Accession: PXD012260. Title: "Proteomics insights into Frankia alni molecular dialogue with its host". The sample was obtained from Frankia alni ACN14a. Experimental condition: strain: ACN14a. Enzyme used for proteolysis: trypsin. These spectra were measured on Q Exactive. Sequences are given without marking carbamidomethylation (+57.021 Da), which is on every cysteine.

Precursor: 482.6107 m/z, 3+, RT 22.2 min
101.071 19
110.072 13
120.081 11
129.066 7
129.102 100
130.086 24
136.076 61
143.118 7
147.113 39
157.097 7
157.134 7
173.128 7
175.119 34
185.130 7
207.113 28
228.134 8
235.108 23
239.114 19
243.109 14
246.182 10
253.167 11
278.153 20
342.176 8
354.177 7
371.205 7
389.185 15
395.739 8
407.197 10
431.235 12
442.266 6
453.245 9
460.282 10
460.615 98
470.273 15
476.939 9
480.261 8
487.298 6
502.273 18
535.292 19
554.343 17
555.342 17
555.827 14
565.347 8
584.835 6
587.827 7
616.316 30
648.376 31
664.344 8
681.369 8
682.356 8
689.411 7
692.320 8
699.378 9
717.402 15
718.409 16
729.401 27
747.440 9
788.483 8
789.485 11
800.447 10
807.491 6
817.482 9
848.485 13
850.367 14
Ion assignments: 147.113 is y1, 278.153 is y2, 407.197 is y3, 535.292 is y4, 648.376 is y5, 747.440 is y6, 848.485 is y7, 371.205 is b3, 470.273 is b4, 699.378 is b6, 584.835 is b10 2+, 129.102 is y1-H2O, 130.086 is y1-NH3, 389.185 is y3-H2O, 480.261 is y8-NH3 2+, 354.177 is b3-NH3, 453.245 is b4-NH3, 681.369 is b6-H2O, 682.356 is b6-NH3, 476.939 is p-NH3 3+, 342.176 is int(NQV), 442.266 is int(QTVI), 101.071 is immonium Q
Putative IDs:
#1 KNQVQTVIKEMK (confidence 0.99)
Modifications: none | Formula: C62H112N18O19S | Error: +2.1 ppm | Intensity explained: 38% | Bonds covered: 9 of 11 | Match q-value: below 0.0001 | Protein: Translation initiation factor IF-3 (infC, Q0RF98)
Likely interfering peptide: YALNAANAR/2 at m/z 482.25, with 175.119 is y1, 235.108 is b2, 431.235 is y4, 502.273 is y5, 616.316 is y6, 729.401 is y7